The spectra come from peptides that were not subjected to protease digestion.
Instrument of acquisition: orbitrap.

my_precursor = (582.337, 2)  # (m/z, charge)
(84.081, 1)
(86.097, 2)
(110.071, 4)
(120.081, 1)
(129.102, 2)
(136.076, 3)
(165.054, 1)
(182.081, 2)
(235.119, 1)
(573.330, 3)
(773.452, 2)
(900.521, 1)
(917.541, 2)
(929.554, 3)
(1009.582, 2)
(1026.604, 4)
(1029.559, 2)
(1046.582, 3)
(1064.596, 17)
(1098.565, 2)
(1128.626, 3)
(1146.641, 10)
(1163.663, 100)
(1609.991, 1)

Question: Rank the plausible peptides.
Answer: HPRGSILREV [0.99]

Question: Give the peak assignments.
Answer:
86.097: immonium L/I
110.071: immonium H
235.119: b2
573.330: p-H2O 2+
773.452: y7
900.521: b8-NH3
917.541: b8
929.554: y8
1009.582: y9-NH3
1026.604: y9
1029.559: b9-NH3
1046.582: b9
1163.663: p

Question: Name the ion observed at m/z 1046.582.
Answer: Assignment for m/z 1046.582: b9, i.e. the first 9 residues (HPRGSILRE), charge 1+.

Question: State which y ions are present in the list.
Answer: y7, y8 and y9.